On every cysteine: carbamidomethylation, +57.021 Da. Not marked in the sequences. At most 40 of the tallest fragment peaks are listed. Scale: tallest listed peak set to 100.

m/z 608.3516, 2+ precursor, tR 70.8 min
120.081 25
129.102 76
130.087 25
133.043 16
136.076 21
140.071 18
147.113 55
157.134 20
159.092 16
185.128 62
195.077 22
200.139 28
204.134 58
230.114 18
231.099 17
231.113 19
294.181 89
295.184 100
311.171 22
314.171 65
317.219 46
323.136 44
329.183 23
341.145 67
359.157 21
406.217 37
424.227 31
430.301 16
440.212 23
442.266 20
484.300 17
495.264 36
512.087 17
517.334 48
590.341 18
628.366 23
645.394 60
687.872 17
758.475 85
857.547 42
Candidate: ETQVIQSIIGK
Probability correct: 0.99
Theoretical neutral mass: 1214.6871 Da | Bonds covered: 9 of 10 | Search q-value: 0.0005 | Source protein: LOW QUALITY PROTEIN: myosin-I heavy chain-like (LOC113506694, A0A7E5WYR6) | Protein's organism: Trichoplusia ni | Neutral mass: 1214.689 Da | Order not shown by the fragments: E1-T2
Peaks accounted for:
| m/z | ion |
|---|---|
| 129.102 | y1-H2O |
| 130.087 | y1-NH3 |
| 147.113 | y1 |
| 204.134 | y2 |
| 230.114 | int. TQ |
| 231.099 | b2 |
| 311.171 | int. TQV-H2O |
| 317.219 | y3 |
| 329.183 | int. TQV |
| 341.145 | b3-H2O |
| 359.157 | b3 |
| 430.301 | y4 |
| 440.212 | b4-H2O |
| 442.266 | int. TQVI |
| 484.300 | y9-H2O(2+) |
| 517.334 | y5 |
| 628.366 | y6-NH3 |
| 645.394 | y6 |
| 758.475 | y7 |
| 857.547 | y8 |

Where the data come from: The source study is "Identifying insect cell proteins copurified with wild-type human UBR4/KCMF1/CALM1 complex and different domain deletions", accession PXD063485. The specimen is from Trichoplusia ni. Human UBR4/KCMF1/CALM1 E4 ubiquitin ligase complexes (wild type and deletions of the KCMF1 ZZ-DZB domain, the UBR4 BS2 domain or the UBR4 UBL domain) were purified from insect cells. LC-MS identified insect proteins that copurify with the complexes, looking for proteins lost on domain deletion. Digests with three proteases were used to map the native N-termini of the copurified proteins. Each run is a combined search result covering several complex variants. Sample details: strain: High Five cells; material: purified recombinant human UBR4/KCMF1/CALM1 complex with copurified insect proteins; extract: HisTrap affinity and size-exclusion purification. Protease used: trypsin. Data were collected with HCD fragmentation on Orbitrap Exploris 480.